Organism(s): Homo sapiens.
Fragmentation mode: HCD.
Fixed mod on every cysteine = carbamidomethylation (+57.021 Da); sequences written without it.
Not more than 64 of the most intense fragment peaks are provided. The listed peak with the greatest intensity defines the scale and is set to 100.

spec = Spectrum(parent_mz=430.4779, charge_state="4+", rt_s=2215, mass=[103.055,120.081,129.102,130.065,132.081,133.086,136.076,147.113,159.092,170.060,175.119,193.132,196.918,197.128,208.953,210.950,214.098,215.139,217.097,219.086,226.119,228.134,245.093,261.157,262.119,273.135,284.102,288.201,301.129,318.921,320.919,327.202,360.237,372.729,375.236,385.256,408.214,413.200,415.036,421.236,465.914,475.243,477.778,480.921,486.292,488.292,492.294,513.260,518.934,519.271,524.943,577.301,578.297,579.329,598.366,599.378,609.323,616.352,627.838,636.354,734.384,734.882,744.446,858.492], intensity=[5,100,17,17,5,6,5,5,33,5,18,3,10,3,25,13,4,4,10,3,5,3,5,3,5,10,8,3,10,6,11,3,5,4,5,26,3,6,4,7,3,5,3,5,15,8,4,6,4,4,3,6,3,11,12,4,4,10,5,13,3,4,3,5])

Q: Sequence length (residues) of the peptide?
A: Number of residues: 13.

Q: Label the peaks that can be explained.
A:
- 175.12: y1
- 360.24: y3
- 488.29: y4
- 616.35: y5
- 744.45: y6
- 372.73: y6^2
- 858.49: y7
- 486.29: y8^2
- 579.33: y9^2
- 636.35: y10^2
- 262.12: b2
- 421.24: y7-17^2
- 477.78: y8-17^2
- 627.84: y10-17^2
- 245.09: b2-17
- 228.13: internal IN
- 273.14: internal NW-28
- 301.13: internal NW
- 120.08: imm. F
- 159.09: imm. W

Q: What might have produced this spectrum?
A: FNWNWINKQQGKR (confidence 99%)

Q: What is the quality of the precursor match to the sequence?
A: Calc. m/z 430.4773, error +1.4 ppm.